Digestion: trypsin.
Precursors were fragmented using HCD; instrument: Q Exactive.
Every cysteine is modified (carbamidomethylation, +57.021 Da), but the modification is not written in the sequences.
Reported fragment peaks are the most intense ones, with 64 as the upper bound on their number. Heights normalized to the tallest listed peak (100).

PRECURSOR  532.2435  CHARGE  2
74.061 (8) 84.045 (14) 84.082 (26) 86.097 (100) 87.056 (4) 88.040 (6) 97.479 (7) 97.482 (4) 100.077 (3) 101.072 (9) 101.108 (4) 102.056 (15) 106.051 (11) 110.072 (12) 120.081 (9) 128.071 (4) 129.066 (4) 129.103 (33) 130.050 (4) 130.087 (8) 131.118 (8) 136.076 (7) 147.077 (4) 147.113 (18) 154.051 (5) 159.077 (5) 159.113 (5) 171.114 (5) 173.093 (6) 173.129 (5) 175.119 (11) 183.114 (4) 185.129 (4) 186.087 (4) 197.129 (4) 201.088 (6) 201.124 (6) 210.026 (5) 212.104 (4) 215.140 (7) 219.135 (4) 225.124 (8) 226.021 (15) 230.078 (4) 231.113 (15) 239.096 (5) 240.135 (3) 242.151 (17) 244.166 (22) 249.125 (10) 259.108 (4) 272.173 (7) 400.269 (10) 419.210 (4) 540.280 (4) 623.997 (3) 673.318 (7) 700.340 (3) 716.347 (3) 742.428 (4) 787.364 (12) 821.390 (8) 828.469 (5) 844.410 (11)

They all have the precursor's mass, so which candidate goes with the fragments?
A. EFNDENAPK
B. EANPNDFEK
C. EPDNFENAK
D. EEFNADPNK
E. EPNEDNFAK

EFNDENAPK, choice A.

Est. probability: 0.98
Identified fragments:
129.103 y1-H2O
84.082 Imm-K-NH3
244.166 y2
147.113 y1
102.056 a1
84.045 Imm-E-H2O
787.364 y7
249.125 a2
120.081 Imm-F
130.087 y1-NH3
673.318 y6
88.040 Imm-D
87.056 Imm-N
259.108 b2-H2O
540.280 y5-H2O
101.108 Imm-K